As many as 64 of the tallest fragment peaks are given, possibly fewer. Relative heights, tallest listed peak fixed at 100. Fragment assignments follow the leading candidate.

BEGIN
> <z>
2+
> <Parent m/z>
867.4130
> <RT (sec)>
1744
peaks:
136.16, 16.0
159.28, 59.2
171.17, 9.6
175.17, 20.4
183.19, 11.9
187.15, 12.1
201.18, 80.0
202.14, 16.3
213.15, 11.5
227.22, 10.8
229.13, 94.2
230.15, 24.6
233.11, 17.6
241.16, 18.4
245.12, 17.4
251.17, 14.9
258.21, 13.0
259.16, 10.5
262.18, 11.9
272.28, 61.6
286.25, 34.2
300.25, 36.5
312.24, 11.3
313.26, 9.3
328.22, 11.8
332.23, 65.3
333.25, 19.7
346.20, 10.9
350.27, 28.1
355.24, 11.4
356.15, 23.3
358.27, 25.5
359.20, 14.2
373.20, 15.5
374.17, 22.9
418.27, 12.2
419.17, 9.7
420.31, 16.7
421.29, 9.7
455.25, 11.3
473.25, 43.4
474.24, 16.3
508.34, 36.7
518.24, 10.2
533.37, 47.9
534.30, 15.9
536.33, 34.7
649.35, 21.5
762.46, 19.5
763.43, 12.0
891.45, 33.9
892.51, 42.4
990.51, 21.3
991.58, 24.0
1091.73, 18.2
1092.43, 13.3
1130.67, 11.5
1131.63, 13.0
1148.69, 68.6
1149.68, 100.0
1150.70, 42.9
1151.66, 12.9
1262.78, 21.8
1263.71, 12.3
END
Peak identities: y1 175.17 | y2 262.18 | y3 333.25 | y4 420.31 | y5 533.37 | y7 762.46 | y8 891.45 | y9 990.51 | y10 1091.73 | y11 1148.69 | b2 229.13 | b3 358.27 | b4 473.25 | y11-NH3 1131.63 | b4-H2O 455.25 | a2 201.18 | b4 13C 474.24 | y5 13C 534.30 | y7 13C 763.43
Rank 1: VEEDIGTVENDLSASR
Assignment confidence: 0.99
Theoretical neutral mass: 1732.8115 Da
Precursor error: -0.1 ppm
Explained intensity: 36%
Bond coverage: 13 of 15
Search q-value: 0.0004
Precursor neutral mass: 1732.811 Da
Residues whose order the peaks leave open: V1-E2, N10-D11

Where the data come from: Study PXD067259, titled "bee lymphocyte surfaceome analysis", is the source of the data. The sample material stems from Apis mellifera. Experimental condition: material: hemocytes; extract: cell-surface tryptic shaving peptides. The proteins underwent trypsin digestion. Which instrument and fragmentation? Orbitrap Exploris 240 and HCD. Fragment masses are of low resolution, good to about 0.5 m/z.